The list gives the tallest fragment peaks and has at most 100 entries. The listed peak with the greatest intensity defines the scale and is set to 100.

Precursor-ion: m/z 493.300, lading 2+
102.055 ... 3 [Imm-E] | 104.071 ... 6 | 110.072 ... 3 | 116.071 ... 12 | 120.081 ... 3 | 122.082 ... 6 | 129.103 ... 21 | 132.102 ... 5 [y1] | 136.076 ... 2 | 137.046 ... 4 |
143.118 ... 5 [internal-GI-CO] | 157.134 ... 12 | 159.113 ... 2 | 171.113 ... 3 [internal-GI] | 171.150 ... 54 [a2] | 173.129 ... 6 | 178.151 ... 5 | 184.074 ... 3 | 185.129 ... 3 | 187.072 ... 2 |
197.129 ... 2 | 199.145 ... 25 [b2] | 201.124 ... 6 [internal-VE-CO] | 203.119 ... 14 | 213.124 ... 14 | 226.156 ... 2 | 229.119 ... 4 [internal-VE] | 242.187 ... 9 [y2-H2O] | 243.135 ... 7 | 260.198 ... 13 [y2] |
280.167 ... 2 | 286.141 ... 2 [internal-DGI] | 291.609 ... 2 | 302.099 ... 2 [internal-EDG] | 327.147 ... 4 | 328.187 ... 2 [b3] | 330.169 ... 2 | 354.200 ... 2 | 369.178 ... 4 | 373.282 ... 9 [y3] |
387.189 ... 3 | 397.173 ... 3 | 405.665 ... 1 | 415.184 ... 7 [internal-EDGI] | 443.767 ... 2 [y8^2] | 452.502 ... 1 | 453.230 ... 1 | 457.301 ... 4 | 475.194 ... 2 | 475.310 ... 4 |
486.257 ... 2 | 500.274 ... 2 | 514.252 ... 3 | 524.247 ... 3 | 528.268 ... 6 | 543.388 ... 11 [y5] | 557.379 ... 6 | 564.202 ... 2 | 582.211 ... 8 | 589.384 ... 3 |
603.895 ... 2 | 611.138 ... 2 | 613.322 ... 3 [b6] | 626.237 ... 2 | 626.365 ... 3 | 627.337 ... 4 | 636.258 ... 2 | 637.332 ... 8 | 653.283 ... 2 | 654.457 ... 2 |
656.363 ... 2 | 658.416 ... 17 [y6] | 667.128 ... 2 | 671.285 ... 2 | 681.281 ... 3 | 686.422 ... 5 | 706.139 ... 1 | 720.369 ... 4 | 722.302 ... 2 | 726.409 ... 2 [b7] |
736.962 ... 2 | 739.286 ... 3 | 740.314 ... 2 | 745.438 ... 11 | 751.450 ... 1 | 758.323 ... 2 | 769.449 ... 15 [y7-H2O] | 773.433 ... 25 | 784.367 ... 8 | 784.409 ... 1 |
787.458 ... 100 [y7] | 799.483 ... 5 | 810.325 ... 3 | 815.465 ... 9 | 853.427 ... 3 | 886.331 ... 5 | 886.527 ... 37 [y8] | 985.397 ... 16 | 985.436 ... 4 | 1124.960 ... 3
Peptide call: VVEDGILKL
Chance of being right: 99%
Monoisotopic mass: 984.5855 Da
Share of listed intensity explained: 49%
Backbone bonds with an ion: 7 of 8
Protein match: Catenin alpha-1 (CTNNA1, P35221)
Species: Homo sapiens
Order taken from the database: G5-I6

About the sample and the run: Organism(s): Homo sapiens. Immunopeptidomics of HLA class I peptides from HCT116 colon cancer cells treated with the PRMT5 inhibitor T1-44 or DMSO vehicle. The aim is to find retained-intron-derived peptides presented on MHC class I after PRMT5 inhibition. Recorded for this sample: strain: HCT116; material: colon cancer cells. Was there a digestion step? No, the peptides were measured without protease treatment. The mass spectrometer was Orbitrap Fusion Lumos.